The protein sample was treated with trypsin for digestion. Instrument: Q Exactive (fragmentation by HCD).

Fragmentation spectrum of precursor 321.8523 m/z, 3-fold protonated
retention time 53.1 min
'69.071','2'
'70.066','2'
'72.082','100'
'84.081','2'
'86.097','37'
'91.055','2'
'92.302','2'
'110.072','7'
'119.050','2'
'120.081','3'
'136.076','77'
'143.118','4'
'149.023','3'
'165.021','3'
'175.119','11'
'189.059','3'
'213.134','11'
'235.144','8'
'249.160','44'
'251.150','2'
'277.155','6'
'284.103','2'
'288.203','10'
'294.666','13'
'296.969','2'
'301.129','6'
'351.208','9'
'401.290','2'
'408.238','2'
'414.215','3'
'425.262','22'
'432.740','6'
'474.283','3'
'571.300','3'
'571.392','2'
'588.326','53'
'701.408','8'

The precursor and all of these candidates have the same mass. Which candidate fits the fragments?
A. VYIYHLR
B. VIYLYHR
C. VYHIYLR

Candidate A, VYIYHLR.

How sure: 99%
Ion assignments: 72.082: imm(V); 86.097: imm(L/I); 110.072: imm(H); 136.076: imm(Y); 175.119: y_1; 213.134: y_3^2+; 235.144: a_2; 249.160: int YI-28; 251.150: int HL; 277.155: int YI; 288.203: y_2; 294.666: y_4^2+; 301.129: int YH; 351.208: y_5^2+; 408.238: y_3-17; 414.215: int IYH; 425.262: y_3; 432.740: y_6^2+; 571.300: y_4-17; 588.326: y_4; 701.408: y_5